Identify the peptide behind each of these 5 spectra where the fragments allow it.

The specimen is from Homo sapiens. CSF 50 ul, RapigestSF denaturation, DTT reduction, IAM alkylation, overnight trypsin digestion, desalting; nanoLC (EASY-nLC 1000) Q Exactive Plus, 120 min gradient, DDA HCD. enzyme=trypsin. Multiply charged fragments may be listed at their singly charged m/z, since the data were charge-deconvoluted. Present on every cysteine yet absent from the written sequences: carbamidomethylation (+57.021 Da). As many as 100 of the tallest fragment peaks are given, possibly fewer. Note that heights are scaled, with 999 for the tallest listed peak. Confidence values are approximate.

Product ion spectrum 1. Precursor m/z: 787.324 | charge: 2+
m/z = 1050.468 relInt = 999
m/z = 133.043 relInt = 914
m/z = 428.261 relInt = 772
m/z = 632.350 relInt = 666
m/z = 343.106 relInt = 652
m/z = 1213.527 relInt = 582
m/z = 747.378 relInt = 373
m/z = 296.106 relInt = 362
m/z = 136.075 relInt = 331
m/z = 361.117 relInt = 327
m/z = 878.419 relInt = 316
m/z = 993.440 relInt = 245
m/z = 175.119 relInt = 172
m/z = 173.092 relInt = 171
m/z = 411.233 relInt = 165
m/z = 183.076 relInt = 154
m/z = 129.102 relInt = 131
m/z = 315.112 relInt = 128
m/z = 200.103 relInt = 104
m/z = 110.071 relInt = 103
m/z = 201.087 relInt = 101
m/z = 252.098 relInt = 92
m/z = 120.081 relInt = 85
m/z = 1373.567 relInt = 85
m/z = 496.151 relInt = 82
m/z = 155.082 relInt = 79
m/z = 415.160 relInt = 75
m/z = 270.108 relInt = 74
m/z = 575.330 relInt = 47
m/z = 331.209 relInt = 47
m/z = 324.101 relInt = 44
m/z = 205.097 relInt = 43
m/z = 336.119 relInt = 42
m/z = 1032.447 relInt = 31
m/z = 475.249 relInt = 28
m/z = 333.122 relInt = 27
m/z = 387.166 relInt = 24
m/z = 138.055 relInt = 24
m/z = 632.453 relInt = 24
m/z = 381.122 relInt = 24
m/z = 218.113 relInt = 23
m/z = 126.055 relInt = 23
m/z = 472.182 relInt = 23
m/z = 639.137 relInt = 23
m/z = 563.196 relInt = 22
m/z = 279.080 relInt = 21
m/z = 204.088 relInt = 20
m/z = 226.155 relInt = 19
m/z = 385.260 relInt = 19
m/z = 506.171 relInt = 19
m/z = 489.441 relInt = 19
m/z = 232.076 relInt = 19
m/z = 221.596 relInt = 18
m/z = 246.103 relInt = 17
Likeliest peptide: EACYGDMDGFPGVR [0.99]
Formula: C66H96N18O23S2
Monoisotopic mass: 1572.6337 Da
Backbone bonds with an ion: 11 of 13
Source protein: Brevican core protein (BCAN, Q96GW7)
Taxon: Homo sapiens
Measured neutral mass: 1572.633 Da
Order not fixed by the main ion series: E1-A2, G12-V13
Assigned peaks: y1 (175.12), y3 (331.21), y4 (428.26), y5 (575.33), y6 (632.35), y7 (747.38), y8 (878.42), y9 (993.44), y10 (1050.47), y11 (1213.53), y12 (1373.57), b2 (201.09), b3 (361.12), y4-NH3 (411.23), y10-H2O (1032.45), b2-H2O (183.08), b3-H2O (343.11), b4-H2O (506.17), b5-H2O (563.20), a2 (173.09), a3 (333.12), int PG (155.08), int GF (205.10), int AC (232.08), int CY-CO (296.11), int CY (324.10), int YGD (336.12), int CYG (381.12), int CYGD (496.15), imm. F (120.08), imm. C(cam) (133.04), imm. Y (136.08)

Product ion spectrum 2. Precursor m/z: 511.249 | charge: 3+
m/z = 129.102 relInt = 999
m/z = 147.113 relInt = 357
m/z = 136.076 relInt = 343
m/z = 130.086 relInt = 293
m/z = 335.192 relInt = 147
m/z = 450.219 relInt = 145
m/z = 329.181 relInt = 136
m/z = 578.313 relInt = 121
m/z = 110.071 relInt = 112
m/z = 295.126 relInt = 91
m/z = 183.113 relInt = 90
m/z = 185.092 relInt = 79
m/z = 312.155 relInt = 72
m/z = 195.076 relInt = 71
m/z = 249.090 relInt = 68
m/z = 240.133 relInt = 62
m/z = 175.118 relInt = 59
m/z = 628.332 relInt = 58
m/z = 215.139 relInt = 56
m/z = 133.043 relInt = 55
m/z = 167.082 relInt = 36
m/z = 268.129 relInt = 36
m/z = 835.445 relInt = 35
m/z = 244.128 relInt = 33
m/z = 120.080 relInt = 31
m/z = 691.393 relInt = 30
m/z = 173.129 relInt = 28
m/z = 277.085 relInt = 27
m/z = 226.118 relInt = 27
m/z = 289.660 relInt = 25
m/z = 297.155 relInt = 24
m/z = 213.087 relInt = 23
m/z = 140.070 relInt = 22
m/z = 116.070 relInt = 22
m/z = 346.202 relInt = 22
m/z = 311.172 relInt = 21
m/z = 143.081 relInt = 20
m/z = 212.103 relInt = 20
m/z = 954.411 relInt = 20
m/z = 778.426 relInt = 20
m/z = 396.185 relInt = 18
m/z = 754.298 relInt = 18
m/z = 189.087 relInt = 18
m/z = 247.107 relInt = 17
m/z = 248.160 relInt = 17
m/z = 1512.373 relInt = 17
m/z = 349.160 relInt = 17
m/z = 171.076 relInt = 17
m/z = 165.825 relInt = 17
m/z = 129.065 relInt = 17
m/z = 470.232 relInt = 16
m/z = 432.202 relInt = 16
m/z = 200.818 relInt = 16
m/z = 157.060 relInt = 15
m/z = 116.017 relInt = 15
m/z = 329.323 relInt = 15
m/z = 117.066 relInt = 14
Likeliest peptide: M[Oxidation]EKEYGSLKDSTK [0.99]
Formula: C64H106N16O25S
Monoisotopic mass: 1530.7236 Da
Backbone bonds with an ion: 9 of 12
Source protein: Secretogranin-3 (SCG3, Q8WXD2)
Taxon: Homo sapiens
Measured neutral mass: 1530.725 Da
Order not fixed by the main ion series: M1-E2, K3-Y5
Assigned peaks: y1 (147.11), y2 (248.16), y3 (335.19), y4 (450.22), y5 (578.31), y5++ (289.66), y6 (691.39), y6++ (346.20), y7 (778.43), y8 (835.45), y11++ (628.33), b2 (277.09), b6 (754.30), b8 (954.41), y1-H2O (129.10), y1-NH3 (130.09), y2-NH3++ (116.07), y4-H2O (432.20), b2-CH4SO (213.09), a2 (249.09), int ST-H2O (171.08), int ST (189.09), int KD (244.13), imm. Y (136.08)

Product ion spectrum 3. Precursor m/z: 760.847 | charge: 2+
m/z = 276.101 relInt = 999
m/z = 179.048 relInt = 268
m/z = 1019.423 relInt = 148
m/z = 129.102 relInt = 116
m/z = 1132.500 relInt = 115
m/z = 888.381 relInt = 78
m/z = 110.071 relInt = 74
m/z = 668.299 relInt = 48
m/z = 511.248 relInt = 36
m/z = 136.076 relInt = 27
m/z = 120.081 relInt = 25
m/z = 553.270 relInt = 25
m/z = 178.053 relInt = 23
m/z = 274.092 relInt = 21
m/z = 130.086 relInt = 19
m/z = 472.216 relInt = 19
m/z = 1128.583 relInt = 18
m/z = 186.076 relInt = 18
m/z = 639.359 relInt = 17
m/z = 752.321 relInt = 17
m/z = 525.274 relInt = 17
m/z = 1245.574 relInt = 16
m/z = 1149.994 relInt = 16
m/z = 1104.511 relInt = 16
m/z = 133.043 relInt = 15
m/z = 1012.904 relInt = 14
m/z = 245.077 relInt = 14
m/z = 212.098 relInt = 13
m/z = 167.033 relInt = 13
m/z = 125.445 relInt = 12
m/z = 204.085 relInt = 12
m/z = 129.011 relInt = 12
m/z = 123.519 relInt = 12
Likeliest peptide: QM[Oxidation]IQQYEM[Oxidation]VYR [0.60]
Measured neutral mass: 1519.679 Da
Assigned peaks: y8 (1132.50), y9 (1245.57), b2 (276.10), precursor-NH3++ (752.32), imm. Y (136.08)

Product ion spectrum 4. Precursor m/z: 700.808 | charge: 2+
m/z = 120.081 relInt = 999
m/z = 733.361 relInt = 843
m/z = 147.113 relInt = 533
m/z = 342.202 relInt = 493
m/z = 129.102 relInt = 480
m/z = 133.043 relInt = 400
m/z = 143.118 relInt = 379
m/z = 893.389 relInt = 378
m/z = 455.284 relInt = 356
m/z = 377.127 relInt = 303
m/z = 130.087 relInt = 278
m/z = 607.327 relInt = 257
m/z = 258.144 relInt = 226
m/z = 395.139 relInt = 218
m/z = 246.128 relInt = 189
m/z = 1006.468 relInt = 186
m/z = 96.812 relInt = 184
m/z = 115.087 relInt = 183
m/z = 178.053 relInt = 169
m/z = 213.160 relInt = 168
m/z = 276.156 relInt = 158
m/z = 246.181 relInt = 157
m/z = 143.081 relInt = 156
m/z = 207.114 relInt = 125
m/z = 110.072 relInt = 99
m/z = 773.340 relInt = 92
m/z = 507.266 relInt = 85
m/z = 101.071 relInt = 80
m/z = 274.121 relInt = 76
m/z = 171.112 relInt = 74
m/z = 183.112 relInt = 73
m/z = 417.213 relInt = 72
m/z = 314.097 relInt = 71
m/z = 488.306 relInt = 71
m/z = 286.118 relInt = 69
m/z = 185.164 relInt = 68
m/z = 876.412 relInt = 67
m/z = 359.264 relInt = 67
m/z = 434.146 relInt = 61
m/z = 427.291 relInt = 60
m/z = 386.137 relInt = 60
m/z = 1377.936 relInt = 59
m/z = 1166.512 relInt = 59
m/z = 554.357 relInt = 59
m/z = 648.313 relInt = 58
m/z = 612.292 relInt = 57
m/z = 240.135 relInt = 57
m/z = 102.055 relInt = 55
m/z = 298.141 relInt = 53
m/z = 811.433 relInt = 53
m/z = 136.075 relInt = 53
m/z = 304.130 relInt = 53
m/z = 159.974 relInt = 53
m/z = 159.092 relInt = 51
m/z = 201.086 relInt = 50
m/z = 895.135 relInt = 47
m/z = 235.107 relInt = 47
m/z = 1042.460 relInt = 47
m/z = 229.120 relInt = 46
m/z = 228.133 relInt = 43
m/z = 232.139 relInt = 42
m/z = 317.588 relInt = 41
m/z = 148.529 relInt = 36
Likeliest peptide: FSCLCPEGFAGR [0.99]
Formula: C60H89N17O18S2
Monoisotopic mass: 1399.6013 Da
Backbone bonds with an ion: 6 of 11
Source protein: Protein delta homolog 2 (DLK2, Q6UY11)
Taxon: Homo sapiens
Measured neutral mass: 1399.601 Da
Order not fixed by the main ion series: F1-S2, P6-E7, G8-A10, G11-R12
Assigned peaks: y2 (232.14), y5 (507.27), y7 (733.36), y8 (893.39), y9 (1006.47), y10 (1166.51), b2 (235.11), b3 (395.14), b3-H2O (377.13), a2 (207.11), imm. E (102.06), imm. F (120.08), imm. C(cam) (133.04)

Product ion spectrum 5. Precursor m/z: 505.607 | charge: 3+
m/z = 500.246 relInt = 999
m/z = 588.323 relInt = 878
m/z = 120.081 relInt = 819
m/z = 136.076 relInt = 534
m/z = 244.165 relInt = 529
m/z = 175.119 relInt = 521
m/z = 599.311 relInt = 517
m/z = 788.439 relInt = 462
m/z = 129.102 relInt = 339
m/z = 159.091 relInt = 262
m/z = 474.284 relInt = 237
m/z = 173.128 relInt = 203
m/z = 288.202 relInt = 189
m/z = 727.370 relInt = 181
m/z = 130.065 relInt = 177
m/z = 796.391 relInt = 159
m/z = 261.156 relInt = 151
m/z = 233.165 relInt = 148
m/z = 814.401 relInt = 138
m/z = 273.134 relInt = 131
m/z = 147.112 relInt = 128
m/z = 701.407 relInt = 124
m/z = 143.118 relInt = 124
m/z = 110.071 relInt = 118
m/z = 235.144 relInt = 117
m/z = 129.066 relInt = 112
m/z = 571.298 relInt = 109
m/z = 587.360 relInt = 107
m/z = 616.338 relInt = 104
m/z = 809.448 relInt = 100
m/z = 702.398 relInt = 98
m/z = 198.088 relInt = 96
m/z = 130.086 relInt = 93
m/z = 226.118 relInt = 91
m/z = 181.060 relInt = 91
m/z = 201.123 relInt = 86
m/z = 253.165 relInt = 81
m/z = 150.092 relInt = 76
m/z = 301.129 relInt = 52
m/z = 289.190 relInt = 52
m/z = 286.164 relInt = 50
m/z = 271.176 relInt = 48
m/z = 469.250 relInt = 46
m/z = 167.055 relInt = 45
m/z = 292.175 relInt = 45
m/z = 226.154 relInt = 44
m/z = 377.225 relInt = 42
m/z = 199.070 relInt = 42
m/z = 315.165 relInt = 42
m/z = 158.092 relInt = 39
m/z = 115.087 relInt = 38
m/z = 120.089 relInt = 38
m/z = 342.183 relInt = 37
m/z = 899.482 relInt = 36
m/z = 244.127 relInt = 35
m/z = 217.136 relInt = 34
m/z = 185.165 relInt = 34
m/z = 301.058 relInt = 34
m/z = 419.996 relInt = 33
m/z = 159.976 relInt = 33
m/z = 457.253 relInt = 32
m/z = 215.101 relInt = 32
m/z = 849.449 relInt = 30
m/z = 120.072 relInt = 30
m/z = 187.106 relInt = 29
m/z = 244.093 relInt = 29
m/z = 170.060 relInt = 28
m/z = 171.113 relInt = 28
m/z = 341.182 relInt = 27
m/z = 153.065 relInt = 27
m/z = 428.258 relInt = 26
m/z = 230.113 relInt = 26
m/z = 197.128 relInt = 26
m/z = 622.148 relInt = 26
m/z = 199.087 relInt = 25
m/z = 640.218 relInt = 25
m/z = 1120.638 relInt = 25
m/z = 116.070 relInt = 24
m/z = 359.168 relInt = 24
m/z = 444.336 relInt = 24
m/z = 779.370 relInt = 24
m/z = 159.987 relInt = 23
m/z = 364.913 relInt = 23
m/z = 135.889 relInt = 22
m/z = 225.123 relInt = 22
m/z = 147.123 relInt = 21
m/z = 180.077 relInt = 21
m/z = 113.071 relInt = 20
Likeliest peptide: LRDDVQSINWLR [0.99]
Formula: C66H107N21O20
Monoisotopic mass: 1513.8001 Da
Backbone bonds with an ion: 8 of 11
Source protein: Fibroblast growth factor receptor 1 (FGFR1, P11362)
Taxon: Homo sapiens
Measured neutral mass: 1513.799 Da
Order not fixed by the main ion series: L1-D4
Assigned peaks: y1 (175.12), y2 (288.20), y3 (474.28), y4 (588.32), y5 (701.41), y6 (788.44), b4 (500.25), b5 (599.31), b6 (727.37), b7 (814.40), y1-NH3 (158.09), y2-NH3 (271.18), y3-NH3 (457.25), y4-NH3 (571.30), b2-NH3 (253.17), b7-H2O (796.39), int SI-CO (173.13), int DV-CO (187.11), int SI (201.12), int DV (215.10), int NW-CO (273.13), int NW (301.13), int VQS (315.17), imm. W (159.09)